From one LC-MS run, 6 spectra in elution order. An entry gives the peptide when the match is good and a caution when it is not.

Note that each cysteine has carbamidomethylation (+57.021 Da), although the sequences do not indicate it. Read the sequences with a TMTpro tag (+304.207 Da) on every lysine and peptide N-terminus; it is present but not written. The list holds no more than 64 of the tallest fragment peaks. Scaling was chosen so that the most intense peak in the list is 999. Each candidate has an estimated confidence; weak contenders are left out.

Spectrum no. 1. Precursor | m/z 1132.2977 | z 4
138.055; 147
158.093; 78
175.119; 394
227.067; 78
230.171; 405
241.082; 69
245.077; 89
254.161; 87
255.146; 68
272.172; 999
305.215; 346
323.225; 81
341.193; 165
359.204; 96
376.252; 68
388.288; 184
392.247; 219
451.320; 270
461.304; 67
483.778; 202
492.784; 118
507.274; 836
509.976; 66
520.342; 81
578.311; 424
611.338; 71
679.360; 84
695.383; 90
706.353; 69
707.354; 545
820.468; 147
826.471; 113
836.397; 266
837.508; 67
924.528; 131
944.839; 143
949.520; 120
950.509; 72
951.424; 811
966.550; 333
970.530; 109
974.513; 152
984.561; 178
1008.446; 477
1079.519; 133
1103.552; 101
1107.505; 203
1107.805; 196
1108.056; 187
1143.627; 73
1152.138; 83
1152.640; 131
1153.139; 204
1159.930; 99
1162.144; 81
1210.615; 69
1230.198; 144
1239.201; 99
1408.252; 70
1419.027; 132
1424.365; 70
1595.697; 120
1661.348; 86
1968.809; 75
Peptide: SDAEEDGVTGSQDEEDSKPKAEEDEILNRS(+79.97)PR as its M+1 isotope
Est. probability: 0.99
Could also be: none close
Elemental formula: C165[13C]21H302N45[15N]6O76P; Matched intensity: 65%; Observed mass: 4525.162 Da (M+1 peak)
Assigned peaks: 158.093 = y1-NH3, 175.119 = y1, 227.067 = internal ED-H2O, 245.077 = internal ED, 254.161 = y2-H2O, 255.146 = y2-NH3, 272.172 = y2, 305.215 = cleaved tag, 341.193 = y3-H3PO4, 392.247 = b1, 483.778 = y8-H3PO4^2, 507.274 = b2, 520.342 = internal SK, 578.311 = b3, 611.338 = y5-H3PO4, 679.360 = a4, 707.354 = b4, 836.397 = b5, 837.508 = y7-H3PO4, 951.424 = b6, 966.550 = y8-H3PO4, 970.530 = y14-H3PO4^2, 974.513 = internal PKAEED, 1008.446 = b7, 1079.519 = a8, 1107.505 = b8, 1210.615 = y10-H3PO4, 1230.198 = y16-H3PO4^2, 1595.697 = b13, 1968.809 = b16

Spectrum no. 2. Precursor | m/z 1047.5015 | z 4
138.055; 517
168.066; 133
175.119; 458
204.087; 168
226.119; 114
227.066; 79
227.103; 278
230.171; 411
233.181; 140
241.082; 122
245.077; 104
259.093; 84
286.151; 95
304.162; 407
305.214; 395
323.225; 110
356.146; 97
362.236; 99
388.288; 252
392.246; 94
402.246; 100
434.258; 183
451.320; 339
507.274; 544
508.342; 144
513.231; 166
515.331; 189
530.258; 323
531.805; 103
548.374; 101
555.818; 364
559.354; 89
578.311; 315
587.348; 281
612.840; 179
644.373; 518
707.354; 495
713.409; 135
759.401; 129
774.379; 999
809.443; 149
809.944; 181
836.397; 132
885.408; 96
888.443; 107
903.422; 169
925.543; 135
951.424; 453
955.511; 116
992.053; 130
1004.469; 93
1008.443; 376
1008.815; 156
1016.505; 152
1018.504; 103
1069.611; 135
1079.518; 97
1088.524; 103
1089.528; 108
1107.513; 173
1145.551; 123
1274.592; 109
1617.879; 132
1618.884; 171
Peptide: SDAEEDGVTGS(+79.97)QDEEDSKPKAEEDEILNR as its M+2 isotope
Est. probability: 0.45
Could also be: SDAEEDGVTGSQDEEDS(+79.97)KPKAEEDEILNR as its M+2 isotope, probability 0.30; SDAEEDGVT(+79.97)GSQDEEDSKPKAEEDEILNR as its M+2 isotope, probability 0.20
Too few site-determining ions to place the modification firmly.
Observed mass: 4185.977 Da (M+2 peak)
Assigned peaks, taking the likeliest candidate: 175.119 = y1, 305.214 = cleaved tag, 392.246 = b1, 402.246 = y3, 507.274 = b2, 515.331 = y4, 578.311 = b3, 644.373 = y5, 707.354 = b4, 759.401 = y6, 809.443 = y11^2, 809.944 = y11^2 isotope, 836.397 = b5, 888.443 = y7, 951.424 = b6, 1008.443 = b7, 1079.518 = a8, 1088.524 = y9, 1089.528 = y9 isotope, 1107.513 = b8, 1617.879 = y11, 1618.884 = y11 isotope

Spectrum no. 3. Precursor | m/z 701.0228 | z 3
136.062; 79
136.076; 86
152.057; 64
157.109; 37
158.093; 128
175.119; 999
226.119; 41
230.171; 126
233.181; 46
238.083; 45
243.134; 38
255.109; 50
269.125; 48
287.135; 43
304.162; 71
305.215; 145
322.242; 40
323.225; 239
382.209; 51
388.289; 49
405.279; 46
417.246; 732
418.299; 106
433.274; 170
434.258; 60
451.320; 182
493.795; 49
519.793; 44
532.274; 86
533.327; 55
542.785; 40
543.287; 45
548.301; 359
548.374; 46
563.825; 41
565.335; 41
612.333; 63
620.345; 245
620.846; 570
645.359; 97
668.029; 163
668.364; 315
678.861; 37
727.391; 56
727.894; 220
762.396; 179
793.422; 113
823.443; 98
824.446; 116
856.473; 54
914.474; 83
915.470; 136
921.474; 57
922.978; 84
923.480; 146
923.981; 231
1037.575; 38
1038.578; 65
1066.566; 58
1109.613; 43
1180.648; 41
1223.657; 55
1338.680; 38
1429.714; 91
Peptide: QDVDNAS(+79.97)LARLDLER as its M+2 isotope
Est. probability: 0.99
Could also be: none close
Elemental formula: C78[13C]7H145N24[15N]2O33P; Matched intensity: 53%; Observed mass: 2100.047 Da (M+2 peak)
Assigned peaks: 157.109 = y1-H2O, 158.093 = y1-NH3, 175.119 = y1, 243.134 = internal LE, 287.135 = y2-NH3, 304.162 = y2, 305.215 = cleaved tag, 405.279 = a1, 417.246 = y3, 433.274 = b1, 532.274 = y4, 548.301 = b2, 620.345 = y11-H3PO4^2, 620.846 = y11-H3PO4^2 isotope, 645.359 = y5, 678.861 = b10-H3PO4^2, 727.391 = y13-H3PO4^2, 727.894 = y13-H3PO4^2 isotope, 762.396 = b4

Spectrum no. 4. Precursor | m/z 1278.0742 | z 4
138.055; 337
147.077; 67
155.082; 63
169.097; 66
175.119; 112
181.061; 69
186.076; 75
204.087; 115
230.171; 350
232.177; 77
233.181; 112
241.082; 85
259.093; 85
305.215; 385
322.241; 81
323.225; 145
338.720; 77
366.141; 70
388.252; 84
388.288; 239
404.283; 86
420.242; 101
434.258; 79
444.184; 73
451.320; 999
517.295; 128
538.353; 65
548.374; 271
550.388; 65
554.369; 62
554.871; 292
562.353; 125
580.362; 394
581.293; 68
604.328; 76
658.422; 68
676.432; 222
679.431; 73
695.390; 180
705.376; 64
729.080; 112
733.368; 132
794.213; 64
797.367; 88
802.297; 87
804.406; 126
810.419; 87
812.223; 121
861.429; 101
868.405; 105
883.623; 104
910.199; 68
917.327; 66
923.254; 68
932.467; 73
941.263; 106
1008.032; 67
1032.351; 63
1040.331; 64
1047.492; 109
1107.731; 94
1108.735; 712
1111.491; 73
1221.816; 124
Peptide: M(+15.99)ESEAGADDS(+79.97)AEEGDLLDDDDNEDRGDDQLELKDDEK as its M+2 isotope
Est. probability: 0.55
Could also be: none close
Observed mass: 5108.268 Da (M+2 peak)
Assigned peaks: 305.215 = cleaved tag, 444.184 = internal DRGD, 451.320 = y1, 517.295 = b2-CH4SO, 562.353 = y2-H2O, 580.362 = y2, 581.293 = b2, 604.328 = b3-CH4SO, 695.390 = y3, 733.368 = b4-CH4SO, 797.367 = b4, 804.406 = b5-CH4SO, 810.419 = y4, 861.429 = b6-CH4SO, 868.405 = b5, 932.467 = b7-CH4SO, 1047.492 = b8-CH4SO, 1111.491 = b8

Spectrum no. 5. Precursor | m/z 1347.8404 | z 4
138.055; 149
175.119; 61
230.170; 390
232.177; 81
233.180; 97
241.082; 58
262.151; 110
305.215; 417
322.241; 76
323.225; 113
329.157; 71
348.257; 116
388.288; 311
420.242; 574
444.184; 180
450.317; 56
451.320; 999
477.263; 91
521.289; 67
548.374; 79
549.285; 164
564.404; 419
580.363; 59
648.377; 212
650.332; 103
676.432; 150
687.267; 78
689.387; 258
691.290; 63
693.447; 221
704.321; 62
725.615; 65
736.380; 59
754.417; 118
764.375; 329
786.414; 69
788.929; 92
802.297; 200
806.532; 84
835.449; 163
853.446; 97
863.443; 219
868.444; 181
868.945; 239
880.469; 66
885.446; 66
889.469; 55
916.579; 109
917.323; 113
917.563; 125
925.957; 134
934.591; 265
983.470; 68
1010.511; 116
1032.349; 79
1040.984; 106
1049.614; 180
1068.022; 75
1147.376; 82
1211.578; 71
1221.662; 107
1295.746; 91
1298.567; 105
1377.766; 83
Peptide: DETNVKM(+15.99)ES(+79.97)EAGADDS(+79.97)AEEGDLLDDDDNEDRGDDQLELK as its M+2 isotope
Est. probability: 0.99
Could also be: none close
Elemental formula: C193[13C]21H342N50[15N]6O98P2S; Matched intensity: 65%; Observed mass: 5387.332 Da (M+2 peak)
Assigned peaks: 305.215 = cleaved tag, 329.157 = internal DRG, 420.242 = b1, 444.184 = internal DRGD, 451.320 = y1, 521.289 = a2, 549.285 = b2, 564.404 = y2, 648.377 = b6^2, 650.332 = b3, 689.387 = y9^2, 693.447 = y3, 736.380 = a4, 764.375 = b4, 786.414 = b8^2, 806.532 = y4, 835.449 = a5, 863.443 = b5, 868.444 = y12^2, 868.945 = y12^2 isotope, 885.446 = b10-H3PO4^2, 916.579 = y5-H2O, 917.563 = y5-NH3, 925.957 = y13^2, 934.591 = y5, 983.470 = y14^2, 1040.984 = y15^2, 1049.614 = y6, 1211.578 = y18^2, 1221.662 = y8, 1295.746 = b6, 1377.766 = y9

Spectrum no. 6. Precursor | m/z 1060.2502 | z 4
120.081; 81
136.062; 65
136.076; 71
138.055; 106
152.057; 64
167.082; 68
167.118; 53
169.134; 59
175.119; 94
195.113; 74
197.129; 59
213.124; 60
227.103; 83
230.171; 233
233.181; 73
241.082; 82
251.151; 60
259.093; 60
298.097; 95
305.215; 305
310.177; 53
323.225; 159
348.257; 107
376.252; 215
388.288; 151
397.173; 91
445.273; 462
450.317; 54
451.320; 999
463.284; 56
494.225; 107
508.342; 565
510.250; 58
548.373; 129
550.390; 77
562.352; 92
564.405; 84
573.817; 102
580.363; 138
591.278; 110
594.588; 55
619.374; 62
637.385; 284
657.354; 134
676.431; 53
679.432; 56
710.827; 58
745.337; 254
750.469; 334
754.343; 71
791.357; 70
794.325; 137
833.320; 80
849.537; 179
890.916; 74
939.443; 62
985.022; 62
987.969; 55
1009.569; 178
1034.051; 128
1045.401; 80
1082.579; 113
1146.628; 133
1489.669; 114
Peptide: AS(+79.97)PGS(+79.97)SSGGDRS(+79.97)PPPPPPPPPSDEALLHCVLEGK
Est. probability: 0.15
Could also be: AS(+79.97)PGSS(+79.97)SGGDRS(+79.97)PPPPPPPPPSDEALLHCVLEGK, probability 0.15; AS(+79.97)PGSSS(+79.97)GGDRS(+79.97)PPPPPPPPPSDEALLHCVLEGK, probability 0.15; ASPGS(+79.97)S(+79.97)SGGDRS(+79.97)PPPPPPPPPSDEALLHCVLEGK, probability 0.10
Too few site-determining ions to place the modification firmly.
Observed mass: 4236.972 Da
Assigned peaks, taking the likeliest candidate: 167.118 = internal PP-CO, 195.113 = internal PP, 251.151 = internal LH, 298.097 = internal HC, 305.215 = cleaved tag, 348.257 = a1, 376.252 = b1, 397.173 = internal PPSD, 445.273 = b2-H3PO4, 451.320 = y1, 494.225 = internal PPPSD, 508.342 = y2, 510.250 = internal LHCV, 573.817 = y7^2, 591.278 = internal PPPPSD, 619.374 = y3-H2O, 637.385 = y3, 750.469 = y4, 849.537 = y5, 985.022 = y15^2, 1009.569 = y6, 1146.628 = y7

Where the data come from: The specimen is from Mus musculus. The sample: run type: fraction series; material: leukemia cells from xenograft; health: CRLF2-rearranged Ph-like B-cell acute lymphoblastic leukemia; treatment: ruxolitinib in vivo; extract: TiO2 phosphopeptide enrichment; mixed channels: ruxolitinib 0, 3, 7, 28, 56 days in two xenograft models; fraction: 5. The protease used was trypsin. Mass spectrometer: Q Exactive HF. Fragmentation method: HCD.